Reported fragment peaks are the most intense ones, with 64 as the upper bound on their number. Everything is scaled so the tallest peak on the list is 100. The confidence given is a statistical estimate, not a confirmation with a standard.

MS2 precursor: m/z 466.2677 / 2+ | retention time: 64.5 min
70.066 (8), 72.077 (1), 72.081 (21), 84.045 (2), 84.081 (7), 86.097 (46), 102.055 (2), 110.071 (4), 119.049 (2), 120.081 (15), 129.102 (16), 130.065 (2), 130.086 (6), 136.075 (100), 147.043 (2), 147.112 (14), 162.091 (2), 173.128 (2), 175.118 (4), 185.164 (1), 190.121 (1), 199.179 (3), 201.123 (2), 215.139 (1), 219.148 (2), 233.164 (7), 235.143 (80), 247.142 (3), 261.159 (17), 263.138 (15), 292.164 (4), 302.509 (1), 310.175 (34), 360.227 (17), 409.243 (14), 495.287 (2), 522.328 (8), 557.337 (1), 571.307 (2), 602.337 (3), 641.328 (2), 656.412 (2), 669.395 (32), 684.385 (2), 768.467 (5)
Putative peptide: YVFLVYK (prob. 99%)
Matched intensity: 89%; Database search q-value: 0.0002; Protein: Uncharacterized protein (100117585, A0A7M7G3Y8); Taxon: Nasonia vitripennis; Measured neutral mass: 930.521 Da; Order taken from the database: none
Identified fragments: 136.075: Y immonium; 235.143: a2; 86.097: L/I immonium; 310.175: y2; 669.395: y5; 72.081: V immonium; 261.159: FL internal; 360.227: VFL internal; 129.102: y1-H2O; 120.081: F immonium; 263.138: b2; 147.112: y1; 409.243: y3; 522.328: y4; 84.081: K-NH3 immonium; 233.164: FL-CO internal; 130.086: y1-NH3; 768.467: y6; 292.164: y2-H2O; 247.142: VF internal; 219.148: VF-CO internal

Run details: This sample is of Nasonia vitripennis origin. Protease: trypsin. Instrument of acquisition: Q Exactive HF.